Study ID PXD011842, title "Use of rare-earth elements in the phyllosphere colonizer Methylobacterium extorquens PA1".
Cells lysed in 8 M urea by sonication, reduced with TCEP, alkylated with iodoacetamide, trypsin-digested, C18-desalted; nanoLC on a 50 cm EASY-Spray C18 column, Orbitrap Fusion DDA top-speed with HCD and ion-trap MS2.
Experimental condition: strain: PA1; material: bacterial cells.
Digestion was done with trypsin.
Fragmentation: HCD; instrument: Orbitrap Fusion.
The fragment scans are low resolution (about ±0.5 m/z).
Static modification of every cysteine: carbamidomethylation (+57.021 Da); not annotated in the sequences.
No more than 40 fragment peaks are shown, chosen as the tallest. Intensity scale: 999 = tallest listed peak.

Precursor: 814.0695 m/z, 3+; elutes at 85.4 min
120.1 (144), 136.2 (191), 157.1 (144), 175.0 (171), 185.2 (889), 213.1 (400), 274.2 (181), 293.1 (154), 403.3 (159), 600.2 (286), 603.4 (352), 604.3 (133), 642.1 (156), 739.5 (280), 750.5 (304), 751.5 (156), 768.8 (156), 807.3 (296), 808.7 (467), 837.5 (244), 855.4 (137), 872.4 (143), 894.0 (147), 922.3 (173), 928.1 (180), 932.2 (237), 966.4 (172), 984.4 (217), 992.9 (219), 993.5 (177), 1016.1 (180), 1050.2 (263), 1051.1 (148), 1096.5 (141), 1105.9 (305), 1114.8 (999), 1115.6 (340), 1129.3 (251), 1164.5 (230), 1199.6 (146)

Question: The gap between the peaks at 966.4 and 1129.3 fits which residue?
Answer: The peaks are 162.9 apart, matching tyrosine (Y) with residue mass 163.1.

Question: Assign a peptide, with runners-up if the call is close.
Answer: IVEDELERVDLYESFAEEVR
Certainty: 99%
Close rivals: none

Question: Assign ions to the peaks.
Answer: y18++ = 1114.8; a2 = 185.2; b2 = 213.1; y5 = 603.4; y6 = 750.5; y13++ = 807.3; b10++ = 600.2; y17++ = 1050.2; y9 = 1129.3; y7 = 837.5; y19++ = 1164.5; y16++ = 992.9; b8 = 984.4; imm. Y = 136.2; y2 = 274.2; y15++ = 928.1; y8 = 966.4; y1 = 175.0; y3 = 403.3; y6 M+1 = 751.5; imm. F = 120.1; y1-H2O = 157.1; y5 M+1 = 604.3

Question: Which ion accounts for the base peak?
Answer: The peak at m/z 1114.8 is assigned to y18++, which represents the last 18 residues (EDELERVDLYESFAEEVR), charge 2+.